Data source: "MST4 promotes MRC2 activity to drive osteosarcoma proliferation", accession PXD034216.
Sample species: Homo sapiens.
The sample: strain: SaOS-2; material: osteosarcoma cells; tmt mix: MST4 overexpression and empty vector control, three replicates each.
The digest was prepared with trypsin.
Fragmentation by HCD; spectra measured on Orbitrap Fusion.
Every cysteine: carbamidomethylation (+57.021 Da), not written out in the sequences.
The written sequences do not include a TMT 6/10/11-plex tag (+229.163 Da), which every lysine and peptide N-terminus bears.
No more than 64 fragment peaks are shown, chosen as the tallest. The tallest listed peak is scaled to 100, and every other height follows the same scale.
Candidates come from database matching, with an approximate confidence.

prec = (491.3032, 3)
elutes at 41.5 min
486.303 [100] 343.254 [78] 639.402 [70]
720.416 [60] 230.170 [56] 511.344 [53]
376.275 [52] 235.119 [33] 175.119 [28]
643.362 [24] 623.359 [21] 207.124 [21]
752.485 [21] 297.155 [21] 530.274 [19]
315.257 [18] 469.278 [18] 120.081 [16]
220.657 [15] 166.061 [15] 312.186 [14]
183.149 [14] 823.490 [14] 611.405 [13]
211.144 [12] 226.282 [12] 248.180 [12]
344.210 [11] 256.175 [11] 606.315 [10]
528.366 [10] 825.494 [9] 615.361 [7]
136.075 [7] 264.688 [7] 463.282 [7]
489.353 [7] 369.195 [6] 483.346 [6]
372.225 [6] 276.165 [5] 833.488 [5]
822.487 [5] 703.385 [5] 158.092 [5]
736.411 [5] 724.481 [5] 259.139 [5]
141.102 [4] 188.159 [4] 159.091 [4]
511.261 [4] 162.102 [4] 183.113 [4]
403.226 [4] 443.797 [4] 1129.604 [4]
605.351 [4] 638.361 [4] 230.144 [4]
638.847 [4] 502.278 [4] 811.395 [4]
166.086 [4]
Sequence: IPAQLPHPLTR
ID confidence: firm
Runners-up: n/a
Mods: only the fixed ones
Elemental formula: C65[13C]4H115N18[15N]O16
Explained intensity: 66%
Backbone bonds with an ion: 8 of 10
Protein's organism: Homo sapiens
Neutral mass: 1470.888 Da
Annotated peaks: 158.09 is y1-17; 175.12 is y1; 183.15 is int(LP-28); 207.12 is int(PH-28); 211.14 is int(LP); 230.17 is whole tag; 235.12 is int(PH); 259.14 is y2-17; 276.17 is y2; 297.16 is int(PAQ); 312.19 is y5^2; 315.26 is a1; 343.25 is b1; 372.23 is y3-17; 469.28 is y4-17; 483.35 is a3; 486.30 is y4; 511.34 is b3; 605.35 is y5-18; 611.41 is a4; 623.36 is y5; 639.40 is b4; 703.39 is y6-17; 720.42 is y6; 752.49 is b5